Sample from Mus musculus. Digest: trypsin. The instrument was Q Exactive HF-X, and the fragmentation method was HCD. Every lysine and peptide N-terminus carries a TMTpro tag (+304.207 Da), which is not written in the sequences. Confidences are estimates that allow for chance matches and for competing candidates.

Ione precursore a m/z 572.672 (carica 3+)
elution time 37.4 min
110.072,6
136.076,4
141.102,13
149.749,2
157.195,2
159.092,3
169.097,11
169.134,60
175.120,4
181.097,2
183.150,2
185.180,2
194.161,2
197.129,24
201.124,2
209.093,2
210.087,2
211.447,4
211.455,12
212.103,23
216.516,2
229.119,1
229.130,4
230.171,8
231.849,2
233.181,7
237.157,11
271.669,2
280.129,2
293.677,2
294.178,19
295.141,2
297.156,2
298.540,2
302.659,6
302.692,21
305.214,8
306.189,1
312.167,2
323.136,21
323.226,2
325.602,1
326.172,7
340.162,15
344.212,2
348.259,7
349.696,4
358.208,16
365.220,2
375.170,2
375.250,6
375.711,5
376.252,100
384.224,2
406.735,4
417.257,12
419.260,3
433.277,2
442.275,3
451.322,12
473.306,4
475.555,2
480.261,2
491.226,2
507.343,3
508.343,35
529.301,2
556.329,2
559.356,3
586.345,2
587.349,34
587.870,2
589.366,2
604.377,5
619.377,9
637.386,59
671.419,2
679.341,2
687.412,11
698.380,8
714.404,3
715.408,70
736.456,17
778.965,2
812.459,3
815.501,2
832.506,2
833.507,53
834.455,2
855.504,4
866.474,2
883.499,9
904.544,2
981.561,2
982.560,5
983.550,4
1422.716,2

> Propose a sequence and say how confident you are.
1) APNQPAPVEGK [99%]

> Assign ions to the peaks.
141.102 int PA-CO, 169.097 int PA, 169.134 int PV-CO, 197.129 int PV, 201.124 int VE-CO, 212.103 int PN, 229.119 int VE, 297.156 int QPA, 305.214 cleaved tag, 326.172 int PVE, 340.162 int PNQ, 348.259 a1+, 365.220 int PAPV, 376.252 b1+, 417.257 y5++, 451.322 y1+, 473.306 b2+, 508.343 y2+, 556.329 y8-H2O++, 559.356 a3+, 587.349 b3+, 619.377 y3-H2O+, 637.386 y3+, 687.412 a4+, 698.380 b4-NH3+, 715.408 b4+, 736.456 y4+, 812.459 b5+, 815.501 y5-H2O+, 833.507 y5+, 855.504 a6+, 866.474 b6-NH3+, 883.499 b6+, 904.544 y6+